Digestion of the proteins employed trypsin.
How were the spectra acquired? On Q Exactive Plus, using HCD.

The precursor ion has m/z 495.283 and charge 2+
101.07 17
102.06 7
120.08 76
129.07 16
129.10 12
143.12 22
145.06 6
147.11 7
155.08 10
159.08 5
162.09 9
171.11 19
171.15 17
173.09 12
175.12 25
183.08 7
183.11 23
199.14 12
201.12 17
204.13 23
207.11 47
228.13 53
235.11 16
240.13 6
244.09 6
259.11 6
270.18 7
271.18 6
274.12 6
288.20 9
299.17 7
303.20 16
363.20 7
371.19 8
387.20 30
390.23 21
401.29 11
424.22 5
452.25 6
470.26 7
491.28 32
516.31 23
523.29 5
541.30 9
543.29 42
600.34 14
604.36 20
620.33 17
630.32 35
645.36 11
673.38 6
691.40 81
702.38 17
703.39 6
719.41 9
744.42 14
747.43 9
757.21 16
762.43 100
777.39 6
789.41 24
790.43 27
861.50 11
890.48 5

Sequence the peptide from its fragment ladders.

Precursor m/z = 495.283, charge = 2+, neutral mass = 988.551 Da.

Reading from the C-terminal end, the y series starts at water plus a proton (19.018):
y1 147.11: +128.09 = K
y2 204.13: +57.02 = G
y3 303.20: +99.07 = V
y4 390.23: +87.03 = S
y5 491.28: +101.05 = T
y6 604.36: +113.08 = L/I
y7 691.40: +87.04 = S
y8 762.43: +71.03 = A
y9 861.50: +99.07 = V
MH+ minus the last y ion: 128.06 = possibly Q, or A + G (order not shown)

b ions: N-terminus first, starting mass one proton (1.007):
b 129.07: +128.06 = possibly Q, or A + G (order not shown)
b 228.13: +99.06 = V
b 299.17: +71.04 = A

Sequence with mass gaps: (128.06 Da)VASLTSVGK. L = Leu or Ile.

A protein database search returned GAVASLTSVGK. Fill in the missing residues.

- GA: calculated 128.059, observed 128.06
Total: 988.555 Da calculated, 988.551 Da from the precursor.

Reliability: 99%
Explained peaks: a2 101.07; b2 129.07; y1-H2O 129.10; y1 147.11; y2 204.13; b3 228.13; a4 271.18; b4 299.17; y3 303.20; y4 390.23; y5 491.28; y6 604.36; y7-H2O 673.38; y7 691.40; y8-H2O 744.42; y8 762.43; y9 861.50